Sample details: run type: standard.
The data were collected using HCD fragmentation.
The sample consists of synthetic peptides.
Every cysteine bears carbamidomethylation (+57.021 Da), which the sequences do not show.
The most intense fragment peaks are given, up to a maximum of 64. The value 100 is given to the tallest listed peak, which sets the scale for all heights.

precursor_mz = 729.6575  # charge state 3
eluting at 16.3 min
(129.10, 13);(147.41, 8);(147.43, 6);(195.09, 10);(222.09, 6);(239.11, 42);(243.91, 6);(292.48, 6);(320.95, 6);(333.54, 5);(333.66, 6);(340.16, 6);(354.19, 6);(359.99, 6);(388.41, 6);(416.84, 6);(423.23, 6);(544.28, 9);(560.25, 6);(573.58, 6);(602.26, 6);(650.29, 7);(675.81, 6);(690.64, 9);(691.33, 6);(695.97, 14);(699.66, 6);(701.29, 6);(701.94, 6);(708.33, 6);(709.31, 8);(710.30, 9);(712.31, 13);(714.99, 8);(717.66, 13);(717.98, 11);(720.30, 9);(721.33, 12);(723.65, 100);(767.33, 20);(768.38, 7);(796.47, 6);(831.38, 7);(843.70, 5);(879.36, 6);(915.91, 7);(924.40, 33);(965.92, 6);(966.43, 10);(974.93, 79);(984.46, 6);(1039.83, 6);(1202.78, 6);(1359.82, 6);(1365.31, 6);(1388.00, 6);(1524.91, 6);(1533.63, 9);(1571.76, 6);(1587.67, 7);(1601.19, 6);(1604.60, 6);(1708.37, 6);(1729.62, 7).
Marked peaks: 423.23 -> y_3 +TFR, 768.38 -> y_6 +CGK, 984.46 -> y_8 +SE, 1533.63 -> y_12, 767.33 -> y_12²⁺, 831.38 -> y_13²⁺ +K, 924.40 -> y_15²⁺ +GE, 974.93 -> y_16²⁺ +T, 650.29 -> y_16³⁺, 695.97 -> y_17³⁺ +H, 239.11 -> b_2 +TH, 340.16 -> b_3 +T, 602.26 -> b_10²⁺, 710.30 -> b_12²⁺ +SE, 966.43 -> y_8-H2O, 915.91 -> y_15-NH3²⁺, 965.92 -> y_16-H2O²⁺, 701.29 -> b_12-H2O²⁺, 723.65 -> precursor-H2O³⁺
Sequences that fit:
1) THTGEKPYECSECGKTFR: 0.90
PTMs: only the fixed ones
Formula: C91H139N27O32S2
Calculated mass: 2185.9521 Da
Precursor error: -0.6 ppm
Bonds covered: 8 of 17
Neutral mass: 2185.951 Da